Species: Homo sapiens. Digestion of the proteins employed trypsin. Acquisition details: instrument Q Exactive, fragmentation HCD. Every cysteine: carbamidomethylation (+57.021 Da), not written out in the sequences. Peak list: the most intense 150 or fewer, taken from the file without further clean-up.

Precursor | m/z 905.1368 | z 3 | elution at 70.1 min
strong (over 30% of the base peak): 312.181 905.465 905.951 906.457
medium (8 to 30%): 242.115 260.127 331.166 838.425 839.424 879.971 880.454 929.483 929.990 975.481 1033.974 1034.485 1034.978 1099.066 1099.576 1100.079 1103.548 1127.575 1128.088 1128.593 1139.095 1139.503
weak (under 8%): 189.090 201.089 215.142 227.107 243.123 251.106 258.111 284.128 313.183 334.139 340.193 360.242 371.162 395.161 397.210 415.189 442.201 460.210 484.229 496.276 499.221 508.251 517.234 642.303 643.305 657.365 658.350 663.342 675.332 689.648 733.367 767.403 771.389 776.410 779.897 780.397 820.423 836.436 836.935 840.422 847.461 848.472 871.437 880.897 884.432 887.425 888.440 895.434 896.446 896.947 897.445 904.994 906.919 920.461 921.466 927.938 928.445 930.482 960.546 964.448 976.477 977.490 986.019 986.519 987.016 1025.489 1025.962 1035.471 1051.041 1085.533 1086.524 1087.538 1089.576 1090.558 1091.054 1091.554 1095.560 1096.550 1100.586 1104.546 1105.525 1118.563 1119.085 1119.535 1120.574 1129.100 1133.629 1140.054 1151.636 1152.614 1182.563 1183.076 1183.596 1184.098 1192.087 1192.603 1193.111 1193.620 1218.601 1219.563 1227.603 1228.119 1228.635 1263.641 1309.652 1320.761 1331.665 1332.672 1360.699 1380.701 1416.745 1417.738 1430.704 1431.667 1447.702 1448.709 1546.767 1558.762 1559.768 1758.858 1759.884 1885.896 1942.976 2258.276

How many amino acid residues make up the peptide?
Length: 26 residues.

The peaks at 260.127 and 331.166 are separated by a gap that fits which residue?
Peak-to-peak difference 71.039; matches alanine (A), residue mass 71.037.

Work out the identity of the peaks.
* 189.090 = b2
* 201.089 = int. AE
* 242.115 = b3-H2O
* 258.111 = int. AEG
* 260.127 = b3
* 284.128 = int. EGP
* 312.181 = y2
* 313.183 = y2 iso1
* 331.166 = b4
* 397.210 = int. GPEL
* 442.201 = b5-H2O
* 460.210 = b5
* 484.229 = y4
* 499.221 = b6-H2O
* 517.234 = b6
* 642.303 = y6
* 643.305 = y6 iso1
* 771.389 = y14-NH3^2+
* 779.897 = y14^2+
* 780.397 = y14^2+ iso1
* 820.423 = y8-H2O
* 836.436 = y15^2+
* 836.935 = y15^2+ iso1
* 838.425 = y8
* 839.424 = y8 iso1
* 840.422 = y8 iso2
* 871.437 = y16-NH3^2+
* 920.461 = y17-H2O^2+
* 929.483 = y17^2+
* 929.990 = y17^2+ iso1
* 975.481 = y9
* 976.477 = y9 iso1
* 986.019 = y18^2+
* 986.519 = y18^2+ iso1
* 987.016 = y18^2+ iso2
* 1085.533 = y10-H2O
* 1086.524 = y10-NH3
* 1090.558 = y20-NH3^2+
* 1091.054 = y20-NH3^2+ iso1
* 1091.554 = y20-NH3^2+ iso2
* 1099.066 = y20^2+
* 1099.576 = y20^2+ iso1
* 1100.079 = y20^2+ iso2
* 1100.586 = y20^2+ iso3
* 1103.548 = y10
* 1104.546 = y10 iso1
* 1118.563 = y21-H2O^2+
* 1119.085 = y21-NH3^2+
* 1127.575 = y21^2+
* 1183.076 = y22-H2O^2+
* 1183.596 = y22-NH3^2+
* 1184.098 = y22-NH3^2+ iso1
* 1192.087 = y22^2+
* 1192.603 = b24-H2O^2+
* 1193.111 = b24-H2O^2+ iso1
* 1193.620 = b24-H2O^2+ iso2
* 1218.601 = y23-H2O^2+
* 1227.603 = y23^2+
* 1331.665 = y12
* 1332.672 = y12 iso1
* 1430.704 = y13
* 1558.762 = y14
* 1559.768 = y14 iso1
* 1758.858 = y16

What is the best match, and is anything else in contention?
TSAAEGPELVSLQVLDQHPVGTGDHR
P(correct): 0.99

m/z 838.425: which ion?
m/z 838.425 is identified as y8, representing the last 8 residues (PVGTGDHR), charge 1+.